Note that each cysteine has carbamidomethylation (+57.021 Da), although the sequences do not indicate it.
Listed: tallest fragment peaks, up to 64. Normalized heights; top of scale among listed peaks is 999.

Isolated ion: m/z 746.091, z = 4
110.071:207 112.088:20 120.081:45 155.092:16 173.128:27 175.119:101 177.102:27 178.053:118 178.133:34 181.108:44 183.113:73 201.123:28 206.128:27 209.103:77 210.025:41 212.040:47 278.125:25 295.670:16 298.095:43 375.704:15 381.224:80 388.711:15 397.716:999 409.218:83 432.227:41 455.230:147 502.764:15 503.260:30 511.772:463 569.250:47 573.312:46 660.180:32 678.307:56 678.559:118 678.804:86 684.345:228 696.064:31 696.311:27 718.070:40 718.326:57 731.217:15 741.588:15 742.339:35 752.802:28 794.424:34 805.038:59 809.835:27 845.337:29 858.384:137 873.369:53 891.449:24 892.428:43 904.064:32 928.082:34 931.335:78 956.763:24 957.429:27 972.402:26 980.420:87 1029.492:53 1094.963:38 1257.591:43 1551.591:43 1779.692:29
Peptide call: LSAHCSCDSRDNTLQVDIN[Deamidated]GFTTGRR (confidence 0.99)
Calculated monoisotopic mass: 2980.3516 Da | Explained intensity: 80% | Bond coverage: 13 of 25 | Protein: Transforming growth factor beta-1 proprotein (TGFB1, P01137) | Residues: 219-244 | Species: Homo sapiens
Marked peaks:
y1: 175.119
y5²⁺: 295.670
y7: 794.424
y7²⁺: 397.716
y8²⁺: 455.230
y9²⁺: 511.772
y18³⁺: 684.345
y21³⁺: 805.038
y22³⁺: 858.384
y23³⁺: 904.064
y23⁴⁺: 678.307
y24⁴⁺: 696.064
y25³⁺: 956.763
b2: 201.123
b4: 409.218
b5: 569.250
b8: 931.335
b13²⁺: 752.802
b15²⁺: 873.369
b17²⁺: 980.420
y5-NH3: 573.312
y7-H2O²⁺: 388.711
y8-H2O: 891.449
y8-NH3: 892.428
y9-H2O²⁺: 502.764
y9-NH3²⁺: 503.260
b2-H2O: 183.113
a2: 173.128
a4: 381.224
precursor-H2O⁴⁺: 741.588
AH-CO internal: 181.108
AH internal: 209.103
HC internal: 298.095
H immonium: 110.071
R-NH3 immonium: 112.088
F immonium: 120.081
y23⁴⁺ iso1: 678.559
y23⁴⁺ iso2: 678.804
y24⁴⁺ iso1: 696.311

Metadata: Sampled organism(s): Homo sapiens. Recombinant LAP of TGF-beta1 incubated with or without PAD2, digested and analysed by LC-MS/MS on a Q Exactive, including inclusion-list targeted MS/MS runs. Conditions of this sample: material: recombinant latency-associated peptide of TGF-beta1. Protein digestion was performed with trypsin. Fragmentation = HCD.